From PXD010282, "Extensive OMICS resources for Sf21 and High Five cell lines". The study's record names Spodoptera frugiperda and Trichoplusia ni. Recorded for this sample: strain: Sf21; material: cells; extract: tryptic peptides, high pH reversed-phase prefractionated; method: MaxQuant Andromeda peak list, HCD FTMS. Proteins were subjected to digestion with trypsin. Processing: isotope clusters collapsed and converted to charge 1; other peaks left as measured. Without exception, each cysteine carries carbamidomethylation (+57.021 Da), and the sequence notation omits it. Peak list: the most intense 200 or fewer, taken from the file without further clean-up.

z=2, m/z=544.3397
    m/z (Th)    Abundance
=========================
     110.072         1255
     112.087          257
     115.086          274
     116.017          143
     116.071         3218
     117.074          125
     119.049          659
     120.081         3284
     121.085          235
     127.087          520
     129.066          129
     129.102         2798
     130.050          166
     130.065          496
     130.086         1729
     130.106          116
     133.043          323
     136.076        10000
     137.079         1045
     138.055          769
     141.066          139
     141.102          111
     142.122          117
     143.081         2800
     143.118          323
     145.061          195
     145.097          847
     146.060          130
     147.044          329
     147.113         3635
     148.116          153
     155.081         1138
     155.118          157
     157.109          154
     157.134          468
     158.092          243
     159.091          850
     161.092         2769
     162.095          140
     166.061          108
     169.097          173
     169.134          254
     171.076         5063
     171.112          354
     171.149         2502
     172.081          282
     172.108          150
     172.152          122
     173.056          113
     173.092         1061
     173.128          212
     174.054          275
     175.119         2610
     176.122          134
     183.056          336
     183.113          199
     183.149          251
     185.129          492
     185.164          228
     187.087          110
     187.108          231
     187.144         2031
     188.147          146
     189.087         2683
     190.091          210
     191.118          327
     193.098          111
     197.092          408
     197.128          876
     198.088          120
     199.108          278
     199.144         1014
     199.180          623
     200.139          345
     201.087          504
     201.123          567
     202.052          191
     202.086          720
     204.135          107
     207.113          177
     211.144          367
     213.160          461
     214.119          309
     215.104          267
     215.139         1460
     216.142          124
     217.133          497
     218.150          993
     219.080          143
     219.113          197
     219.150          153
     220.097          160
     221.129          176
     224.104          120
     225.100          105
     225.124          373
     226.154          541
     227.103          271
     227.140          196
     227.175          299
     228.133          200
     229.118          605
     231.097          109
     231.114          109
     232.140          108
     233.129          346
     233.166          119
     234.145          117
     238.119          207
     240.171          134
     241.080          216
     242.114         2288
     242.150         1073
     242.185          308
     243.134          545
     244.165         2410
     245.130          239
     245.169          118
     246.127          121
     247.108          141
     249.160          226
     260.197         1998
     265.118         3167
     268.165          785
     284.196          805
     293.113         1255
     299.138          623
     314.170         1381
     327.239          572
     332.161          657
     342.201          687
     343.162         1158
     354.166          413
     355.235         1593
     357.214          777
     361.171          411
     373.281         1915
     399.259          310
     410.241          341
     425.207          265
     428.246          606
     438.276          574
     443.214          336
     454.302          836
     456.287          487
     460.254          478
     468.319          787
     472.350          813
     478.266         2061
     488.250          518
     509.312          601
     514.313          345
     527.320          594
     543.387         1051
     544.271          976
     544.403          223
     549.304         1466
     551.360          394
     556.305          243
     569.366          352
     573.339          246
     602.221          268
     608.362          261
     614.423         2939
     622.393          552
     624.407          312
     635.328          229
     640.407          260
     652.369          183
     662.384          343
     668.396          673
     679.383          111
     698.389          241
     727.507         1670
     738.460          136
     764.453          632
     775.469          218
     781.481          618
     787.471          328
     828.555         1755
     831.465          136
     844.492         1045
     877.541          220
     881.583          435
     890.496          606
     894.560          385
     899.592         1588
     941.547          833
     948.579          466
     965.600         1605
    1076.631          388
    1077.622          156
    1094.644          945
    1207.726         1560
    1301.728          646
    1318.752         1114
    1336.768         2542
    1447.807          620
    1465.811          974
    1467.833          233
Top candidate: STATLAAVLLK
P(correct): 0.99
Modified residues: none | Cleavages seen: 8 of 10 | Measured neutral mass: 1086.665 Da | Residues the ladder does not order: S1-T2
Interpreted peaks: y(1) (147.113), y(2) (260.197), y(3) (373.281), y(4) (472.350), y(6) (614.423), y(7) (727.507), y(8) (828.555), y(9) (899.592), b(2) (189.087), b(4) (361.171), y(1)-H2O (129.102), y(1)-NH3 (130.086), y(2)-H2O (242.185), y(9)-H2O (881.583), b(2)-H2O (171.076), b(3)-H2O (242.114), b(4)-H2O (343.162), a(2) (161.092), internal AAV (242.150), internal AVL (284.196), internal LAAV (355.235), internal ATLA (357.214), y(1) 13C (148.116), a(2) 13C (162.095), b(2)-H2O 13C (172.081), b(2) 13C (190.091)